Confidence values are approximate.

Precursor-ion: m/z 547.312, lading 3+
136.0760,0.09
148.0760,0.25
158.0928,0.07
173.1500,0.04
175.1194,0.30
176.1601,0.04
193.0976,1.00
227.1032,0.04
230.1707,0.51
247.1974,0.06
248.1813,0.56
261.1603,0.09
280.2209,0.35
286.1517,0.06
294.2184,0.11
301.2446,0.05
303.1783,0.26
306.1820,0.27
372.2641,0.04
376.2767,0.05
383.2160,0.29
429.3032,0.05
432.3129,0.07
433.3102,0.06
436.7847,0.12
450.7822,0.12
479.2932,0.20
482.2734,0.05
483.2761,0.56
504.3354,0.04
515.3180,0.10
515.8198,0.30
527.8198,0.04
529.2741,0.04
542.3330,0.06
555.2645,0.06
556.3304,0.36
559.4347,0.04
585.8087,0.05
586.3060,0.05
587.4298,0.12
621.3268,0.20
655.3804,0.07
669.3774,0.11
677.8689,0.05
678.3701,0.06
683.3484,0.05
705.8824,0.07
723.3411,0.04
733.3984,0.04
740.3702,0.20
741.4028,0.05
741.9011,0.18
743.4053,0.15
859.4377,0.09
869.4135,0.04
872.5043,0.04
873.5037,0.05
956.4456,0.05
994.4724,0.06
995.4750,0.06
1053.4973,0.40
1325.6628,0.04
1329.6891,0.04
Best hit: (+229.16)-K(+229.16)PSEGPGPEQR, probability 0.99
Chemical formula: C65[13C]8H120N18[15N]2O22; Matched intensity: 34%; Bonds covered: 9 of 10; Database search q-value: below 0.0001; Organism: Mus musculus; Order not shown by the fragments: P8-E9
Peak identities: 158.0928 y1-NH3 | 175.1194 y1 | 230.1707 whole tag | 286.1517 y2-NH3 | 294.2184 b1^2+ | 303.1783 y2 | 450.7822 b4^2+ | 479.2932 b5^2+ | 527.8198 b6^2+ | 529.2741 y4 | 556.3304 b7^2+ | 559.4347 a1 | 587.4298 b1 | 669.3774 b9^2+ | 683.3484 y6 | 723.3411 y7-NH3 | 740.3702 y7 | 869.4135 y8 | 956.4456 y9 | 1053.4973 y10

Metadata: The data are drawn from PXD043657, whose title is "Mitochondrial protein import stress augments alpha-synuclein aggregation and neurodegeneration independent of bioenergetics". Sampled organism(s): Mus musculus. Conditions of this sample: material: spinal cord, Triton X-100 insoluble fraction; extract: 0.5% Triton X-100 insoluble fraction. The proteins had been digested by trypsin. Instrument of acquisition: Orbitrap Fusion Lumos.